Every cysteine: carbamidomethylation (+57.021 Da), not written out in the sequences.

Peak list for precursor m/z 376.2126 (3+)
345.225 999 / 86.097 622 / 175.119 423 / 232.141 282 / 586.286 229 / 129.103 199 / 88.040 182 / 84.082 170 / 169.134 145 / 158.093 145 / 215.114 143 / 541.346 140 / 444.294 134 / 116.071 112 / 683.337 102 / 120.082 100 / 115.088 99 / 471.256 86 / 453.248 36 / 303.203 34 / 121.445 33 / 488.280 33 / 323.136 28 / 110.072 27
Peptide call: DNKLDPVIGR
Confidence in the match: 0.99
Not ruled out: none in contention
Molecular formula: C48H83N15O16 | Calculated mass: 1125.6142 Da | Share of listed intensity explained: 82% | Cleavages seen: 6 of 9 | Observed mass: 1125.616 Da | Order taken from the database: D1-L4
Peaks accounted for:
345.23 y3
86.10 imm L/I
175.12 y1
232.14 y2
586.29 b5
88.04 a1
84.08 imm K-NH3
158.09 y1-NH3
215.11 y2-NH3
541.35 y5
444.29 y4
683.34 b6
471.26 b4
453.25 b4-H2O

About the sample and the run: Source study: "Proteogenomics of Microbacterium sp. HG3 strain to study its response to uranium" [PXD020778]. This sample is of Microbacterium sp. origin. Sample details: strain: HG3. The digestion used trypsin. Instrument: Q Exactive HF.